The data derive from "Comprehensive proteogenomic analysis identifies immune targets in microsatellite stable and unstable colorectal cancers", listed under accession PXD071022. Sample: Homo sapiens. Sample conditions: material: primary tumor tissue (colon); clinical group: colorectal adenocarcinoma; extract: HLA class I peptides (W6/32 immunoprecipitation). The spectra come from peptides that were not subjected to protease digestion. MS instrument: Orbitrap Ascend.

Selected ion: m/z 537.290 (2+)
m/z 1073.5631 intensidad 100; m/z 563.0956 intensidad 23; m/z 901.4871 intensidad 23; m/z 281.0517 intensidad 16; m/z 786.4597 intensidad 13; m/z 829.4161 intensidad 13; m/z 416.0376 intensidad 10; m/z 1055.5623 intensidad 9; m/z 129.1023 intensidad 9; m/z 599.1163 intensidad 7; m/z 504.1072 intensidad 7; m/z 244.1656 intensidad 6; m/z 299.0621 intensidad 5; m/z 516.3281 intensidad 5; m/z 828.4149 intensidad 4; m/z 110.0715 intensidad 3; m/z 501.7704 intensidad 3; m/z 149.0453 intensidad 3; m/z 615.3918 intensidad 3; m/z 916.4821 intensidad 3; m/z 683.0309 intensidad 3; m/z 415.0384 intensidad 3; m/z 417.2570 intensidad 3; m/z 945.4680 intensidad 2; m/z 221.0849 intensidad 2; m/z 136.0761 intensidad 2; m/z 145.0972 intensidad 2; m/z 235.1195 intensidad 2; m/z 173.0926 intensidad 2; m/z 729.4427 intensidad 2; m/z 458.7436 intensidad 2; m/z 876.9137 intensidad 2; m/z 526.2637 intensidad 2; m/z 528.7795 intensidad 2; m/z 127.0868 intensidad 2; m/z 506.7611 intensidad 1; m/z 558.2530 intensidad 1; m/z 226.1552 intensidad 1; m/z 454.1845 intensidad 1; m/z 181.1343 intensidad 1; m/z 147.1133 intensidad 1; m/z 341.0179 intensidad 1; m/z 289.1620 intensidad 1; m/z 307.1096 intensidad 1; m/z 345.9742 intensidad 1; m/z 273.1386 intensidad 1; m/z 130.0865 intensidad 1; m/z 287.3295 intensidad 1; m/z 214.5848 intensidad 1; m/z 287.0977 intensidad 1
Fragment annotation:
  147.1133 y1
  417.2570 y3
  516.3281 y4
  615.3918 y5
  729.4427 y6
  786.4597 y7
  901.4871 y8
  501.7704 y9(2+)
  173.0926 b2
  558.2530 b6
  129.1023 y1-H2O
  130.0865 y1-NH3
  145.0972 a2
  528.7795 precursor-NH3(2+)
Rank 1: ATDGNVVRNK
Estimated confidence: 99%
Runners-up: nothing close
Monoisotopic mass: 1072.5625 Da; Intensity explained: 22%; Backbone bonds with an ion: 8 of 9; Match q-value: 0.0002; Source protein: Transmembrane protein CCDC163 (CCDC163, A0A0D9SF12); Location: 17-26; Organism: Homo sapiens; Neutral mass: 1072.565 Da